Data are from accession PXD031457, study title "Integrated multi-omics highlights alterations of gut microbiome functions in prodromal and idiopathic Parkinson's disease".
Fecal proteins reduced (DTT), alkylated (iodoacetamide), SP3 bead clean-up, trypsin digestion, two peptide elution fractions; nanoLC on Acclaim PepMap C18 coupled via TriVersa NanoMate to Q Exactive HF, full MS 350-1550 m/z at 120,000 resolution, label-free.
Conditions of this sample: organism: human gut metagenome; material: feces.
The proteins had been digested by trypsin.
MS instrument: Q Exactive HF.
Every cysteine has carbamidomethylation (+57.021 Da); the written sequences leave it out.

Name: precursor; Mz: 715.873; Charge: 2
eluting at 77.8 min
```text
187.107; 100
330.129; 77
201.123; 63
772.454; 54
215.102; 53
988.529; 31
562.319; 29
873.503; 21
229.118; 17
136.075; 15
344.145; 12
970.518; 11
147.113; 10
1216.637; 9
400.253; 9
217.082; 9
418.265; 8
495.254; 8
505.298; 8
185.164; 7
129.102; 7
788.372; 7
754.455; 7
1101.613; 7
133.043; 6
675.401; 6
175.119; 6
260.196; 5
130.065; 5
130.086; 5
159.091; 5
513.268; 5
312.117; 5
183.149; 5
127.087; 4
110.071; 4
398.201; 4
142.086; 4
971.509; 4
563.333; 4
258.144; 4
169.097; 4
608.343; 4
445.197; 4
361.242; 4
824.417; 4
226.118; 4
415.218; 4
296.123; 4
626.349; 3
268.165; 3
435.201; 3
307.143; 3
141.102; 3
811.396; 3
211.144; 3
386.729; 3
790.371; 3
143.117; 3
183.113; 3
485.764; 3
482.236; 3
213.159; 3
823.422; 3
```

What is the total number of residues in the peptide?
14 amino acid residues.

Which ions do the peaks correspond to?
y1	147.113
y2	260.196
y3	361.242
y4	418.265
y5	505.298
y6	562.319
y7	675.401
y8	772.454
y8^2	386.729
y9	873.503
y10	988.529
y11	1101.613
y12	1216.637
b2	215.102
b3	330.129
y1-H2O	129.102
y1-NH3	130.086
y4-H2O	400.253
y10-H2O	970.518
y10-NH3	971.509
y10-H2O^2	485.764
b3-H2O	312.117
a2	187.107
internal PI-CO	183.149
internal DI-CO	201.123
internal PI	211.144
internal DT	217.082
internal DI	229.118
internal IGS	258.144
internal PIG	268.165
internal DID	344.145
internal PIGSGT	513.268

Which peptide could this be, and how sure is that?
DVDIDTPIGSGTIK [99%]

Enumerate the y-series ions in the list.
y1, y2, y3, y4, y5, y6, y7, y8, y9, y10, y11 and y12.